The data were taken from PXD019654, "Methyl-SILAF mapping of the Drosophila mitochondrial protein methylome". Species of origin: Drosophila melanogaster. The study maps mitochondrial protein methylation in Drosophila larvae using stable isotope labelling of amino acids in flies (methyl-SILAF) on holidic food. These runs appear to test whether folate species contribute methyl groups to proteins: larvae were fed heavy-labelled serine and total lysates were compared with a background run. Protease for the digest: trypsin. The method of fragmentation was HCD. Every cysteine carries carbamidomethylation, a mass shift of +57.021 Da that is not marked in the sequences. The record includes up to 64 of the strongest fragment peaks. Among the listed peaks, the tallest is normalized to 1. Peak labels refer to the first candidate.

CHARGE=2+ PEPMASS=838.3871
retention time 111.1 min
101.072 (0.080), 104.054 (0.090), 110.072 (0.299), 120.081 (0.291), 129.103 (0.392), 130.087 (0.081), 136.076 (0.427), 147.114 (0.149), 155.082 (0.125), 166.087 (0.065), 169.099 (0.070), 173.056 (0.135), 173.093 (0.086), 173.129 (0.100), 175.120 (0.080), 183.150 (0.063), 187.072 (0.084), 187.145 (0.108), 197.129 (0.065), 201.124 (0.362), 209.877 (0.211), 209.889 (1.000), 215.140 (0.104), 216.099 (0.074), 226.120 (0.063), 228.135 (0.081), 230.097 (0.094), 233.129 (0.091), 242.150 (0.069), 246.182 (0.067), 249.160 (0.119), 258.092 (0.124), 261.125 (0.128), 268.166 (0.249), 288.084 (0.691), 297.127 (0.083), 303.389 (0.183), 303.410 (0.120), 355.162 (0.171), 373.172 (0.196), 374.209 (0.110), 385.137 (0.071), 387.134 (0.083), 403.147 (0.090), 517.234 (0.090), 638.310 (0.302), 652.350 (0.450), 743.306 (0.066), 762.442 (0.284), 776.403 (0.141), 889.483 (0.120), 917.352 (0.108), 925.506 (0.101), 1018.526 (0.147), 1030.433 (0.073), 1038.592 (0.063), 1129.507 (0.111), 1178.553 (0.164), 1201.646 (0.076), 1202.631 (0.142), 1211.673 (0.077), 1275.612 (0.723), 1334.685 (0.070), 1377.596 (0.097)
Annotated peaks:
147.114 → y1 +K
246.182 → y2 +V
776.403 → y6
889.483 → y7 +L
1018.526 → y8 +E
1178.553 → y9 +C
1275.612 → y10 +P
638.310 → y10++
173.056 → b2 +GD
288.084 → b3 +D
129.103 → y1-H2O
130.087 → y1-NH3
387.134 → internal PCE
101.072 → imm(Q)
Peptide matches:
1. GDDIPCELCEQLVK (99%)
PTMs: only the fixed ones | Chemical formula: C69H114N18O26S2 | Share of listed intensity explained: 30% | Source protein: BcDNA.GH08312 (Sap-r, Q9Y125) | Location: 282-295 | Observed mass: 1674.760 Da | Residues whose order the peaks leave open: G1-D2, C9-L12